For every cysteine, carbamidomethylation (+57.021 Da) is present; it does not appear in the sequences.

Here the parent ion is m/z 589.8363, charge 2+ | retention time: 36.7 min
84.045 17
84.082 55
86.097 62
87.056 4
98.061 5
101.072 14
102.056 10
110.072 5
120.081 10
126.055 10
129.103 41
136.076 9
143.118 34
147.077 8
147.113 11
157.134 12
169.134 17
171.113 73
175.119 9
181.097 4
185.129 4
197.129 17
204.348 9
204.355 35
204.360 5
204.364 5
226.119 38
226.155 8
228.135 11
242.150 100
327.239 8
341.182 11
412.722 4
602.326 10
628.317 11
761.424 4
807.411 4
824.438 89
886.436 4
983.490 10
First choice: AVALPVTHNTR (confidence 99%)
Calculated mass: 1177.6568 Da
Precursor mass error: +1.1 ppm
Bond coverage: 5 of 10
Neutral mass: 1177.658 Da
Ions assigned: immonium L/I at 86.10; immonium N at 87.06; immonium H at 110.07; a2 at 143.12; internal AL-CO at 157.13; internal PV-CO at 169.13; b2 at 171.11; y1 at 175.12; internal AL at 185.13; internal PV at 197.13; b3 at 242.15; y7²⁺ at 412.72; y5 at 628.32; y7-NH3 at 807.41; y7 at 824.44

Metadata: The proteins had been digested by trypsin. Measurements were performed with Q Exactive as the instrument.